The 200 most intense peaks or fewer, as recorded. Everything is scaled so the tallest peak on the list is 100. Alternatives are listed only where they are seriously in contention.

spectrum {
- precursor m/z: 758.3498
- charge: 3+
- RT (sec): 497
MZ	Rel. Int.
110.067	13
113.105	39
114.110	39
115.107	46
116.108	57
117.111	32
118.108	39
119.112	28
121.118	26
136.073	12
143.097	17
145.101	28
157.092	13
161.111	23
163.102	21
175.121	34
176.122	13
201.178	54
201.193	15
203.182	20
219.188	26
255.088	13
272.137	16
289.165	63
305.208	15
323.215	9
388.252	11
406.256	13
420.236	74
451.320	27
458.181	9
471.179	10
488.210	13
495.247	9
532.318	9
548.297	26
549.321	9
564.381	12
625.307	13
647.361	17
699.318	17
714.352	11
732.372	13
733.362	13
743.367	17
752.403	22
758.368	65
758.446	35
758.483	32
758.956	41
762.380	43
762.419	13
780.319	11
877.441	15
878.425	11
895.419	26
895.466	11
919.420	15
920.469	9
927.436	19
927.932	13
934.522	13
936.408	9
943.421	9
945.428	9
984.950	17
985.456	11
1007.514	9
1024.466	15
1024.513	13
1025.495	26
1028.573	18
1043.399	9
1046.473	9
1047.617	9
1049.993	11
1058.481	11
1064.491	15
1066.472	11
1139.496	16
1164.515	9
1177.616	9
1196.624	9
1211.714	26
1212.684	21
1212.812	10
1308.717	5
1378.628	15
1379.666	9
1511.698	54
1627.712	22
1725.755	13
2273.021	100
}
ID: [+304.2054]-DQVN[+0.9840]DRTDEYGGSLENR 95%
Monoisotopic mass: 2272.0511 Da
Precursor mass error: -10.3 ppm
Bond coverage: 10 of 16
Residues the ladder does not order: D5-T7, G11-E15
Marked peaks: 113.105 [reporter], 114.110 [reporter], 115.107 [reporter], 116.108 [reporter], 117.111 [reporter], 118.108 [reporter], 119.112 [reporter], 121.118 [reporter], 136.073 [imm. Y], 175.121 [y(1)], 272.137 [y(2)-NH3], 289.165 [y(2)], 420.236 [b(1)], 488.210 [internal-N[+0.9840]DRT], 548.297 [b(2)], 625.307 [b(8)²⁺], 647.361 [b(3)], 714.352 [y(7)-H2O], 732.372 [y(7)], 762.380 [b(4)], 895.419 [y(8)], 919.420 [b(14)-H2O²⁺], 1024.466 [y(9)], 1049.993 [b(16)²⁺], 1139.496 [y(10)], 1378.628 [b(9)], 1511.698 [y(13)], 1725.755 [y(15)]

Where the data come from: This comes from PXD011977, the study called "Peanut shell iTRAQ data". Organism of origin: Arachis hypogaea. Sample conditions: run type: fraction series; material: shell; extract: high-pH reversed-phase peptide fraction; itraq channels: mixed treatment conditions. Digestion protease: trypsin. Instrument of acquisition: TripleTOF 5600.